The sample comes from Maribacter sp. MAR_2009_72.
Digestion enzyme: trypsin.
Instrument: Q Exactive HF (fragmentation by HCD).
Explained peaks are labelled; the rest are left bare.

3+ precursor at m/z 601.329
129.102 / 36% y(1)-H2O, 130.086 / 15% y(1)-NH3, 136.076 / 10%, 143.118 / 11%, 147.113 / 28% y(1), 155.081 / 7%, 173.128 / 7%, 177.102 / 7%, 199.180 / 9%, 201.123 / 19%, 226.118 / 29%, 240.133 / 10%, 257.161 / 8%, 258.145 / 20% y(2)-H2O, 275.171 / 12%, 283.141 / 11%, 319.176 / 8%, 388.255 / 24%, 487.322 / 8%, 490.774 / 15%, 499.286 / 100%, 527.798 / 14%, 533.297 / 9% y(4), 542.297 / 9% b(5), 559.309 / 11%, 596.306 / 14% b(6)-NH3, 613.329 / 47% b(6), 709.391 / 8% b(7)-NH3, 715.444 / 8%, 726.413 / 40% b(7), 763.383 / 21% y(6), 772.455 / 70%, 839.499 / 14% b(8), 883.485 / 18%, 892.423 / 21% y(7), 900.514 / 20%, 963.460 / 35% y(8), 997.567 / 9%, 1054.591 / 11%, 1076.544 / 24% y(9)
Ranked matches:
- KGELNAILAETEKEEK - fairly confident, 90%
Matched intensity: 43% | Cleavages seen: 8 of 15 | Measured neutral mass: 1800.965 Da | Order not shown by the fragments: K1-N5, T11-E12, K13-E15